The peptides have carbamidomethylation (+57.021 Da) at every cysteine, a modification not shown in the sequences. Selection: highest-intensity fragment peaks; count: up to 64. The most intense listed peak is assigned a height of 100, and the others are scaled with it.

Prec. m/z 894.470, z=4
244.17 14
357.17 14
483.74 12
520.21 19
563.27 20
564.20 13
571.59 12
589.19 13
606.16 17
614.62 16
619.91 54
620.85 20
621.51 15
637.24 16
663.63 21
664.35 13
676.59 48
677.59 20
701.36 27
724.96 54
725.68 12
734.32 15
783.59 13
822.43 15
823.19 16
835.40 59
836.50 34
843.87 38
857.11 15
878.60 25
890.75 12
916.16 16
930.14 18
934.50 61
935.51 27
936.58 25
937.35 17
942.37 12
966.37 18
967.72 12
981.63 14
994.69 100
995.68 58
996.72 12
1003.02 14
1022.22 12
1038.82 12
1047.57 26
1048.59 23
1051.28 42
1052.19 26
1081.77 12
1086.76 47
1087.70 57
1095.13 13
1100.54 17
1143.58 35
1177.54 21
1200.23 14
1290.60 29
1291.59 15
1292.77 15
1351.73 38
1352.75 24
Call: SGNTFRPEVHLLPPPSEELALNELVTLTCLAR[Deamidated] (0.35)
Observed mass: 3573.851 Da
Annotation: y4 520.21, y6 734.32, y7 835.40, y8 934.50, y9 1047.57, y11 1290.60, b10++ 563.27, b11++ 619.91, b12 1351.73, b12++ 676.59, b17++ 930.14, b18++ 994.69, b18+++ 663.63, b19++ 1051.28, b19+++ 701.36, b20++ 1086.76, b21++ 1143.58, b22++ 1200.23, b23+++ 843.87, b13++ or b20+++ 724.96, y7 M+1 836.50, y8 M+1 935.51, y11 M+1 1291.59, b12 M+1 1352.75

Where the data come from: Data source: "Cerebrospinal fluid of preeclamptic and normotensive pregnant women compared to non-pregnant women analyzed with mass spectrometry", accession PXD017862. The sample was taken from Homo sapiens. Peptides were generated by digestion with trypsin. The peptide ions were fragmented by HCD; the mass spectrometer was Orbitrap Fusion Lumos. MS2 resolution: low (0.5 m/z tolerance).